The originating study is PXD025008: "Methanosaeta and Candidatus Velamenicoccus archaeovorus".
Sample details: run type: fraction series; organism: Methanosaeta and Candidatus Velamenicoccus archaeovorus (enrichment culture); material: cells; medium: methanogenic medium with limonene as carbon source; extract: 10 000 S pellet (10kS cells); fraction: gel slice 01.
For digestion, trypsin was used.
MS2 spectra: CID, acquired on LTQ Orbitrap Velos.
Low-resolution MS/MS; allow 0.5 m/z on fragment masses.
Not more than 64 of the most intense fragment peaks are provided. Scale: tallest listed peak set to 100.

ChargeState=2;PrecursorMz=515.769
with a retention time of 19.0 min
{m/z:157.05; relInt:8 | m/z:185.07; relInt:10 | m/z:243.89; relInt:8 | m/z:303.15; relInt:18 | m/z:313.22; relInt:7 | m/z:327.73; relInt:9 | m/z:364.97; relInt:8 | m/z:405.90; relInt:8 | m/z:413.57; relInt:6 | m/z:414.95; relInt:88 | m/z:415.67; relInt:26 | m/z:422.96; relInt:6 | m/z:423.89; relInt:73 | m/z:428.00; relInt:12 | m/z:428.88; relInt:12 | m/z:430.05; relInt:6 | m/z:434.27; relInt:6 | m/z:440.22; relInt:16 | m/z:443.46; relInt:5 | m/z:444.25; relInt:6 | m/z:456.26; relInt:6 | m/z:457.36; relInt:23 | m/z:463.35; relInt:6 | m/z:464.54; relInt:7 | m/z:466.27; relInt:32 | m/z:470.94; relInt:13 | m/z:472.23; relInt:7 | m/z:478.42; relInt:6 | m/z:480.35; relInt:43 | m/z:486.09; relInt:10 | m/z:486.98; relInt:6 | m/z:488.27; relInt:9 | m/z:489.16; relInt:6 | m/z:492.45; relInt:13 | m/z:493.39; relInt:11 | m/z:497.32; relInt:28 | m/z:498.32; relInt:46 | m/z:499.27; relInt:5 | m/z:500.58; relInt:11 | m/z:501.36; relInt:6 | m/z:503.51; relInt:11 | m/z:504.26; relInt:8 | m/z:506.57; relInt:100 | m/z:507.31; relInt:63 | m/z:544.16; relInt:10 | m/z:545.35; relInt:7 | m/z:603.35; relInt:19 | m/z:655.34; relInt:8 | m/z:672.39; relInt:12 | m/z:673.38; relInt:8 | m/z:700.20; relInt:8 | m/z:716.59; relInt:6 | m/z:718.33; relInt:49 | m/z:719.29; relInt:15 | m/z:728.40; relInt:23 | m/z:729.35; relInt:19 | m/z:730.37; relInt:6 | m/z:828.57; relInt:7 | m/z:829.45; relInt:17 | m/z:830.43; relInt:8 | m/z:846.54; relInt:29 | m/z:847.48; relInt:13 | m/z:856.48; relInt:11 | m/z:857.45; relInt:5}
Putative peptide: ALQDYHKGV, confident
Mods: none | Elemental formula: C46H71N13O14 | Calculated monoisotopic mass: 1029.5243 Da | Share of listed intensity explained: 41% | Order not fixed by the main ion series: none
Marked peaks:
{m/z:157.05; relInt:8; ann:? | m/z:185.07; relInt:10; ann:b2 | m/z:243.89; relInt:8; ann:? | m/z:303.15; relInt:18; ann:y3 | m/z:313.22; relInt:7; ann:b3 | m/z:327.73; relInt:9; ann:? | m/z:364.97; relInt:8; ann:? | m/z:405.90; relInt:8; ann:? | m/z:413.57; relInt:6; ann:? | m/z:414.95; relInt:88; ann:? | m/z:415.67; relInt:26; ann:? | m/z:422.96; relInt:6; ann:? | m/z:423.89; relInt:73; ann:y7²⁺ | m/z:428.00; relInt:12; ann:? | m/z:428.88; relInt:12; ann:? | m/z:430.05; relInt:6; ann:? | m/z:434.27; relInt:6; ann:? | m/z:440.22; relInt:16; ann:y4 | m/z:443.46; relInt:5; ann:? | m/z:444.25; relInt:6; ann:? | m/z:456.26; relInt:6; ann:? | m/z:457.36; relInt:23; ann:b8²⁺ | m/z:463.35; relInt:6; ann:? | m/z:464.54; relInt:7; ann:? | m/z:466.27; relInt:32; ann:? | m/z:470.94; relInt:13; ann:? | m/z:472.23; relInt:7; ann:? | m/z:478.42; relInt:6; ann:? | m/z:480.35; relInt:43; ann:y8²⁺ | m/z:486.09; relInt:10; ann:? | m/z:486.98; relInt:6; ann:? | m/z:488.27; relInt:9; ann:? | m/z:489.16; relInt:6; ann:? | m/z:492.45; relInt:13; ann:? | m/z:493.39; relInt:11; ann:? | m/z:497.32; relInt:28; ann:? | m/z:498.32; relInt:46; ann:? | m/z:499.27; relInt:5; ann:? | m/z:500.58; relInt:11; ann:? | m/z:501.36; relInt:6; ann:? | m/z:503.51; relInt:11; ann:? | m/z:504.26; relInt:8; ann:? | m/z:506.57; relInt:100; ann:parent-H2O²⁺ | m/z:507.31; relInt:63; ann:? | m/z:544.16; relInt:10; ann:? | m/z:545.35; relInt:7; ann:? | m/z:603.35; relInt:19; ann:y5 | m/z:655.34; relInt:8; ann:? | m/z:672.39; relInt:12; ann:? | m/z:673.38; relInt:8; ann:? | m/z:700.20; relInt:8; ann:? | m/z:716.59; relInt:6; ann:? | m/z:718.33; relInt:49; ann:y6 | m/z:719.29; relInt:15; ann:y6+i | m/z:728.40; relInt:23; ann:b6 | m/z:729.35; relInt:19; ann:? | m/z:730.37; relInt:6; ann:? | m/z:828.57; relInt:7; ann:? | m/z:829.45; relInt:17; ann:? | m/z:830.43; relInt:8; ann:? | m/z:846.54; relInt:29; ann:y7 | m/z:847.48; relInt:13; ann:y7+i | m/z:856.48; relInt:11; ann:b7 | m/z:857.45; relInt:5; ann:b7+i}